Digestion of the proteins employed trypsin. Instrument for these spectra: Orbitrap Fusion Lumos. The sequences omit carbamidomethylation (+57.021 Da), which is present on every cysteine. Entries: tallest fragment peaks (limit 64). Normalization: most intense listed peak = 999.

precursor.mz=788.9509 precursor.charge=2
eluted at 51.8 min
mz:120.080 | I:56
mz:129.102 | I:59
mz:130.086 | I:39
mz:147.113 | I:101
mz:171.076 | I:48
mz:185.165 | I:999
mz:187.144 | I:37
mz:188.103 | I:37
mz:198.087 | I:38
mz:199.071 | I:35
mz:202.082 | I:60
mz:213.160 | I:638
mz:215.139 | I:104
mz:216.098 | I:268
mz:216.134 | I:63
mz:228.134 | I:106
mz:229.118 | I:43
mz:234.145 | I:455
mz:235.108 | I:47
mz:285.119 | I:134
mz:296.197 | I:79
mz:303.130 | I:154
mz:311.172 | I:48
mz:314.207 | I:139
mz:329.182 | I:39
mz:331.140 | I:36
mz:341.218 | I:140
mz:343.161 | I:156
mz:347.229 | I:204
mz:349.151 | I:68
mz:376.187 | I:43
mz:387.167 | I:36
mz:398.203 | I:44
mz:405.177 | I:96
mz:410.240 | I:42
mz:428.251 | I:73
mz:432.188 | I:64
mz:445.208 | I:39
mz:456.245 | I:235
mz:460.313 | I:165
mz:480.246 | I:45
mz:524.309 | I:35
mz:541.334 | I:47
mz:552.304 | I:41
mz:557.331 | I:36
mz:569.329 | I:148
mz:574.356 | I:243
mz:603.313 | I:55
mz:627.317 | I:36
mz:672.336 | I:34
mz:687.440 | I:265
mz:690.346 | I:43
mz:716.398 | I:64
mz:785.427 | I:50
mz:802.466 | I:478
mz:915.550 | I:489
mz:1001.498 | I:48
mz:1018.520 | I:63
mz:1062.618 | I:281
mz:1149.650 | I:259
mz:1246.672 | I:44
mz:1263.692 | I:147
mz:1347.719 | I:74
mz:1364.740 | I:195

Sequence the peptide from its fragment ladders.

The precursor ion at m/z 788.9509 carries charge 2+, so its neutral mass is 1575.887 Da.

y ladder, starting at 19.018 for water plus a proton, read from the C-terminus:
y1 147.113: +128.095 = K
y2 234.145: +87.032 = S
y3 347.229: +113.084 = L/I
y4 460.313: +113.084 = L/I
y5 574.356: +114.043 = N
y6 687.440: +113.084 = L/I
y7 802.466: +115.026 = D
y8 915.550: +113.084 = L/I
y9 1062.618: +147.068 = F
y10 1149.650: +87.032 = S
y11 1263.692: +114.042 = N
y12 1364.740: +101.048 = T
MH+ minus the last y ion: 212.15 = maybe L/I + V; order not shown

Starting from a proton (1.007), the b series reads from the N-terminus:
b2 213.160: +212.153 = maybe L/I + V; order not shown
b3 314.207: +101.047 = T
b4 428.251: +114.044 = N

Reading, N- to C-terminus: {212.153}TNSFLDLNLLSK (unresolved stretches are given as masses). L is written for L/I.

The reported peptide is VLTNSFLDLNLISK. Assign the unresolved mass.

Gap 212.153 -> VL (212.152)
Total: 1575.887 Da calculated, 1575.887 Da from the precursor.

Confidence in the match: 0.99
Fragment assignments: 120.080 = imm F | 129.102 = y1-H2O | 130.086 = y1-NH3 | 147.113 = y1 | 185.165 = a2 | 187.144 = int LT-CO | 188.103 = int TN-CO | 198.087 = int TN-H2O | 202.082 = int NS | 213.160 = b2 | 215.139 = int LT | 216.098 = int TN | 216.134 = y2-H2O | 228.134 = int LN | 229.118 = int LD | 234.145 = y2 | 235.108 = int SF | 285.119 = int TNS-H2O | 296.197 = b3-H2O | 303.130 = int TNS | 311.172 = int LTN-H2O | 314.207 = b3 | 329.182 = int LTN | 331.140 = int NSF-H2O | 341.218 = int LNL | 343.161 = int DLN | 347.229 = y3 | 349.151 = int NSF | 376.187 = int FLD | 410.240 = b4-H2O | 428.251 = b4 | 456.245 = int LDLN | 460.313 = y4 | 557.331 = y5-NH3 | 574.356 = y5 | 687.440 = y6 | 802.466 = y7 | 915.550 = y8 | 1062.618 = y9 | 1149.650 = y10 | 1246.672 = y11-NH3 | 1263.692 = y11 | 1347.719 = y12-NH3 | 1364.740 = y12